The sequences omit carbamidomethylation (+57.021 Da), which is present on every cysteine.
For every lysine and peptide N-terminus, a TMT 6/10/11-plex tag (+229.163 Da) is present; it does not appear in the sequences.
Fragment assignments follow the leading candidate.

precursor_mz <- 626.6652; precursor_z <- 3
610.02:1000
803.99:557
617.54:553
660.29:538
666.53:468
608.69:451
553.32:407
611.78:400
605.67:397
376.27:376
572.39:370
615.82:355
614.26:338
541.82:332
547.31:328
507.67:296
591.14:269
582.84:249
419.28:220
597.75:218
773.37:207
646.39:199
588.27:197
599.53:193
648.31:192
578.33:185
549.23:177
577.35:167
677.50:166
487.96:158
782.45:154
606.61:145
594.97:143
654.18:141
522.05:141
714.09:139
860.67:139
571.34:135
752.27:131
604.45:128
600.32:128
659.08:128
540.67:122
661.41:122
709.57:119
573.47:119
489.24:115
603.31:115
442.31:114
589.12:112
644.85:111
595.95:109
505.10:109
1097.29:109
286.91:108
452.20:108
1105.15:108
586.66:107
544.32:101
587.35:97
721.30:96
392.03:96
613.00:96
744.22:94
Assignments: b9²⁺ 610.02 | b12²⁺ 803.99 | y5 660.29 | b10²⁺ 666.53 | b8²⁺ 553.32 | y10²⁺ 615.82 | y4 547.31 | y3 419.28 | y6 773.37 | b4 648.31 | a3 549.23 | b3 577.35 | y5 iso1 661.41 | b8-H2O²⁺ 544.32 | b11-H2O²⁺ 721.30
Top hit: FAEAPSCLIIQM(ox)PR (high, 90%)
Modified residues: oxidation on M12; Error: -0.2 ppm; Bond coverage: 7 of 13; Protein: Ubiquitin carboxyl-terminal hydrolase CYLD (CYLD, Q9NQC7)

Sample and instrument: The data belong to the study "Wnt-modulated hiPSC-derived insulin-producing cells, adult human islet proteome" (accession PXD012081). Taxonomy: Homo sapiens. The digestion used trypsin. Recorded with CID fragmentation (instrument: Orbitrap Fusion). Fragment masses are of low resolution, good to about 0.5 m/z.